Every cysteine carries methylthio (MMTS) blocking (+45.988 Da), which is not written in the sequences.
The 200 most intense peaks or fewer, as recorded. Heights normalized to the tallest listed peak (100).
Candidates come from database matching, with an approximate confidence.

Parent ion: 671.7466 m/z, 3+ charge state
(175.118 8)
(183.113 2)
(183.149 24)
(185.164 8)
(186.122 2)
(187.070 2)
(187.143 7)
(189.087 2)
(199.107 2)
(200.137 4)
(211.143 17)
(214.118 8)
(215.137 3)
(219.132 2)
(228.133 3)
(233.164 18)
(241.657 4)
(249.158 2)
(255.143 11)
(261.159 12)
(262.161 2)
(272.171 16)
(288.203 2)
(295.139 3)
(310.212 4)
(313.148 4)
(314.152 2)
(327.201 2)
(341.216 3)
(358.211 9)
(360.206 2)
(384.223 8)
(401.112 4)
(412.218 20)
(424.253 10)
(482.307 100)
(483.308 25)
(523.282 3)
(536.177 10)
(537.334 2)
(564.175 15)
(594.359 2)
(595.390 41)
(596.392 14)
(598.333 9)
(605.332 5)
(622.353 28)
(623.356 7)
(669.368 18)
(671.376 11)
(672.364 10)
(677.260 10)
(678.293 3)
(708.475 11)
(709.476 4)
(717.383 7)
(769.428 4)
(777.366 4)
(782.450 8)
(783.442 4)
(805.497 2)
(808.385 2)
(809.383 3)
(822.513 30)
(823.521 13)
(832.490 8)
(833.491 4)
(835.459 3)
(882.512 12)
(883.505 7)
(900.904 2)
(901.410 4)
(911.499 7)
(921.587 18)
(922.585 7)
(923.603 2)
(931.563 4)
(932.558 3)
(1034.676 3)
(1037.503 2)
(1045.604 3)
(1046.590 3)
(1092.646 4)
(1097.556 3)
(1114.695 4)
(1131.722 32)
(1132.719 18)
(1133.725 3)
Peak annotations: 175.12 [y1]; 272.17 [y2]; 482.31 [y4]; 241.66 [y4 2+]; 595.39 [y5]; 708.48 [y6]; 822.51 [y7]; 921.59 [y8]; 1034.68 [y9]; 1131.72 [y10]; 261.16 [b2]; 358.21 [b3]; 783.44 [b7]; 882.51 [b8]; 1092.65 [b10]; 255.14 [y2-NH3]; 805.50 [y7-NH3]; 1114.70 [y10-NH3]; 233.16 [a2]; 183.15 [internal-PL-CO]; 186.12 [internal-NV-CO]; 199.11 [internal-PT]; 200.14 [internal-NI-CO]; 211.14 [internal-PL]; 214.12 [internal-NV]; 228.13 [internal-NI]; 295.14 [internal-PTN-H2O]; 310.21 [internal-VPI]; 313.15 [internal-PTN]; 327.20 [internal-IVN]; 341.22 [internal-NIL]; 412.22 [internal-PTNV]; 424.25 [internal-NVPI]; 523.28 [internal-PLPTN]; 537.33 [internal-PIVNI]; 622.35 [internal-PLPTNV]; 262.16 [b2 isotope]; 483.31 [y4 isotope]; 596.39 [y5 isotope]; 623.36 [internal-PLPTNV isotope]; 709.48 [y6 isotope]; 823.52 [y7 isotope]; 922.59 [y8 isotope]; 1132.72 [y10 isotope]; 1133.73 [y10 2nd isotope]
Peptide: IFPLPTNVPIVNILPIPR, 0.99
Calculated mass: 2012.2187 Da; Error: -0.3 ppm; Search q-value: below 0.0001; Protein match: Lethal(2) giant larvae protein homolog SRO7 (SRO7, Q12038); Location: 396-413; Species: Saccharomyces cerevisiae; Measured neutral mass: 2012.218 Da; Order not fixed by the main ion series: I1-F2, L4-N7, P15-I16

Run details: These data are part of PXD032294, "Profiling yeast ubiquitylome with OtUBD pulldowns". Sample origin: Saccharomyces cerevisiae. Conditions of this sample: material: whole cell lysate, affinity pulldown eluate; medium: YPD; time: mid-exponential phase. Proteins were subjected to digestion with trypsin. Spectrometer: Q Exactive.